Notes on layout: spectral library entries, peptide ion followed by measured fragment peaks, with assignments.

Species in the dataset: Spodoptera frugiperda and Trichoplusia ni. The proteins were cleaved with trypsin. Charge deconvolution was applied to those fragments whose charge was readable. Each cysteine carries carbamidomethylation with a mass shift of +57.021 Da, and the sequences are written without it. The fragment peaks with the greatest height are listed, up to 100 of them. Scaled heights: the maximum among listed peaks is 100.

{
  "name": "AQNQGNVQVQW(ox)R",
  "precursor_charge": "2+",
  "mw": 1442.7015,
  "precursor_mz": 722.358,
  "mzs": [139.521,148.759,175.119,183.077,187.955,200.103,243.110,244.166,314.146,359.183,366.130,377.194,398.731,414.169,451.215,505.253,596.236,604.323,732.379,753.353,831.452,945.496,985.483,1002.515,1130.576,1227.592,1244.626],
  "intensities": [3.0,3.5,5.0,12.5,3.2,37.5,12.7,61.3,6.2,95.4,18.7,19.2,5.0,4.0,4.4,28.6,4.6,19.1,50.8,4.8,25.6,25.9,5.8,100.0,40.3,5.3,64.7],
  "ion": ["","","y1","b2-NH3","","b2","internal-QN","","b3","y2-H2O","","y2","","","","y3","b6-NH3","y4","y5","","y6","y7","y8-NH3","y8","y9","y10-NH3","y10"]
}
Confidence: high, 90%

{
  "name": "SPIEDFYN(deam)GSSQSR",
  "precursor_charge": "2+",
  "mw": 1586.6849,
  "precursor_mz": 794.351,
  "mzs": [120.081,127.086,129.102,130.086,147.113,155.082,157.085,157.097,167.308,172.115,175.119,183.149,185.092,211.144,215.140,217.137,219.215,243.133,245.132,252.134,262.140,280.165,290.081,298.176,311.172,321.155,327.199,339.167,340.187,358.161,370.256,376.185,390.212,399.228,424.257,426.233,427.217,432.183,434.242,452.245,455.213,477.241,505.229,525.308,528.140,542.246,564.276,580.308,621.297,648.233,663.811,665.257,679.380,736.326,750.834,764.325,874.368,875.347,876.365,881.370,892.384,899.388,1005.467,1015.452,1046.453,1062.885,1075.467,1082.494,1092.501,1144.471,1161.479,1189.554,1197.518,1246.573,1272.517,1290.525,1343.627,1403.605,1473.250],
  "intensities": [1.2,1.2,1.6,1.1,2.5,9.4,1.5,23.4,1.2,6.0,2.5,10.0,32.4,7.0,1.6,19.8,1.1,1.3,6.5,1.5,4.7,9.0,1.8,12.6,1.6,6.2,1.7,6.0,6.9,2.1,1.2,5.9,1.5,1.4,1.9,1.6,9.0,1.3,8.5,2.6,4.6,2.6,1.9,1.4,1.3,10.2,1.5,3.5,55.5,2.0,2.6,20.7,4.1,32.4,4.1,21.8,2.5,8.9,2.1,1.6,30.3,47.8,15.8,1.4,53.7,1.2,1.4,1.6,17.3,1.4,66.0,53.3,7.1,40.6,15.9,88.6,100.0,32.3,1.6],
  "ion": ["imm. F","","","","","","","a2","","","y1","internal-PI-CO","b2","internal-PI","internal-IE-CO","","","internal-IE","","","","b3-H2O","","b3","","","","","internal-PIE","internal-IED","","","y3","","","","b4","","","","internal-PIED","y4","internal-IEDF","","","b5","y5","","y6","","","","","y7","y13++","","","","","y8-H2O","","y8","","","y9","","","","","","y10","","","","y11-H2O","y11","","y12",""]
}
Confidence: very high, 99%